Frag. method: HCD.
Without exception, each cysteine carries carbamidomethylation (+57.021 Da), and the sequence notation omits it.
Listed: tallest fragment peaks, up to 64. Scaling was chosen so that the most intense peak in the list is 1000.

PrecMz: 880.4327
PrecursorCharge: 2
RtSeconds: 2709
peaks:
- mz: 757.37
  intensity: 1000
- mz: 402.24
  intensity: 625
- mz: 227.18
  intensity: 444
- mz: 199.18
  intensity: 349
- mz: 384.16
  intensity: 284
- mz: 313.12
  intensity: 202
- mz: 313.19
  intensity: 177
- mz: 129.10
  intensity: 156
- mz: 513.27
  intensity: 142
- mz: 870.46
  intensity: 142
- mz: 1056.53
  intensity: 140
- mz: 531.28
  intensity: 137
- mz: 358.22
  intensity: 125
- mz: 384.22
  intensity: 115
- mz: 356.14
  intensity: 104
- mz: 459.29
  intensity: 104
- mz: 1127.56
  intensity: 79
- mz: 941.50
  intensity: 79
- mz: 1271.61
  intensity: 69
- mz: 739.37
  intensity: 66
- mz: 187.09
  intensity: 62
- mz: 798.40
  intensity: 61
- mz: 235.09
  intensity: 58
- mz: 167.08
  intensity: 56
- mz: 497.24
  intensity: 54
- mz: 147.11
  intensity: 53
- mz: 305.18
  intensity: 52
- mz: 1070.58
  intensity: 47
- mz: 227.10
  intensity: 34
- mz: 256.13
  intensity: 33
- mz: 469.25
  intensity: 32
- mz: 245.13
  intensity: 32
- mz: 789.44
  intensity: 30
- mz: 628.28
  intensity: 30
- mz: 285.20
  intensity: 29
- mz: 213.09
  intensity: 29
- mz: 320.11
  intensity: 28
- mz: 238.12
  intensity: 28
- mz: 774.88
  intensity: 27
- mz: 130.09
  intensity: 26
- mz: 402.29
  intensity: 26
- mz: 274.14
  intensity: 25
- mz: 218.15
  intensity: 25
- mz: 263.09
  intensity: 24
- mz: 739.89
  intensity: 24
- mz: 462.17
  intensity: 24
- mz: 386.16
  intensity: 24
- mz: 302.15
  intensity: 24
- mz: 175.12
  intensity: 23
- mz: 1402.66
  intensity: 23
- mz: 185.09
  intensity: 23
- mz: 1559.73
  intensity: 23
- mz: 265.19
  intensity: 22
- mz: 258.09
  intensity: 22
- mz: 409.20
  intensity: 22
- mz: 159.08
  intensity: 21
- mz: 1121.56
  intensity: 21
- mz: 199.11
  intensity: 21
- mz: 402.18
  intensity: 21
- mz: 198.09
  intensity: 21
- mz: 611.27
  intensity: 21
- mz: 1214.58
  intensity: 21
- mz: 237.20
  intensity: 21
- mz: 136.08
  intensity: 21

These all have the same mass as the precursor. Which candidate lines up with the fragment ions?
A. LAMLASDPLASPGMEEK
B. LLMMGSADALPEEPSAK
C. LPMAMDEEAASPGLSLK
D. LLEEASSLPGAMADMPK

The answer is B. Count of matched b and y ions: 1 for A, 15 for B, 1 for C and 2 for D.

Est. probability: 99%
Peak identities:
y7 757.37
y4 402.24
b2 227.18
a2 199.18
y1-H2O 129.10
y5-H2O 513.27
y8 870.46
y10 1056.53
y5 531.28
b3 358.22
y4-H2O 384.22
int(PEE) 356.14
y11 1127.56
y9 941.50
y13 1271.61
y7-H2O 739.37
int(MM-CO) 235.09
int(PS-H2O) 167.08
y1 147.11
y3 305.18
int(PE) 227.10
int(PSA) 256.13
int(LM) 245.13
int(MMG) 320.11
int(PSA-H2O) 238.12
y1-NH3 130.09
y2 218.15
int(MM) 263.09
y14 1402.66
int(PS) 185.09
int(SA) 159.08
int(PE-CO) 199.11
int(PEEPSA) 611.27
y12 1214.58